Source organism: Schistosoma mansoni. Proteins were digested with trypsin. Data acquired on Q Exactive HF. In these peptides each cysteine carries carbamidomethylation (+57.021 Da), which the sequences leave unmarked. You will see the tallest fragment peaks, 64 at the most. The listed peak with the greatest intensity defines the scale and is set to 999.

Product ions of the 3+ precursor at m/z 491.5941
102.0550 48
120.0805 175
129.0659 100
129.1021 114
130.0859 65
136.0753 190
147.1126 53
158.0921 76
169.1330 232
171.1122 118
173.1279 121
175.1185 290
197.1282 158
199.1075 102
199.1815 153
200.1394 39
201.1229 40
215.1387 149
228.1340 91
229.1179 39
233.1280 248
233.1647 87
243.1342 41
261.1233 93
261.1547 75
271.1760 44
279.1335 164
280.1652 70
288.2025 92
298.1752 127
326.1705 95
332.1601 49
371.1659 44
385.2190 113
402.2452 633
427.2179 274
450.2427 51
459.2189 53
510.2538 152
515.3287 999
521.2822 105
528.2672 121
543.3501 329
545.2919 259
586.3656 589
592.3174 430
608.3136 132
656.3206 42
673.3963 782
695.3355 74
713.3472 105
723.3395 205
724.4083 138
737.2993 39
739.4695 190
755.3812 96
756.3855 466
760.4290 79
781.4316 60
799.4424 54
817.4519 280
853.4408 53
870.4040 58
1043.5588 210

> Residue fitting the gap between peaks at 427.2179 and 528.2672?
A gap of 101.0493 fits threonine (T), residue mass 101.0477.

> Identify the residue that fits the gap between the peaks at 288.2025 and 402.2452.
With a residue mass of 114.0429, asparagine (N) matches the gap of 114.0427.

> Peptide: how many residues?
14 residues long.

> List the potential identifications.
- TPVETQGSSALNLR (secure)

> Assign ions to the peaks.
y1+ 175.1185, y2+ 288.2025, y3+ 402.2452, y4+ 515.3287, y5+ 586.3656, y6+ 673.3963, y7+ 760.4290, y8+ 817.4519, b2+ 199.1075, b3+ 298.1752, b4+ 427.2179, b5+ 528.2672, b6+ 656.3206, b7+ 713.3472, y1-NH3+ 158.0921, y2-NH3+ 271.1760, y3-NH3+ 385.2190, y8-H2O+ 799.4424, b3-H2O+ 280.1652, b5-H2O+ 510.2538, b7-H2O+ 695.3355, a2+ 171.1122, PV-CO internal 169.1330, PV internal 197.1282, LN-CO internal 200.1394, VE-CO internal 201.1229, LN internal 228.1340, VE internal 229.1179, PVE internal 326.1705, immonium E 102.0550

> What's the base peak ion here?
The ion y4+ gives the peak at m/z 515.3287; it corresponds to the last 4 residues (LNLR), charge 1+.

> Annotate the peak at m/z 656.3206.
The m/z 656.3206 peak is b6+, meaning the first 6 residues (TPVETQ), charge 1+.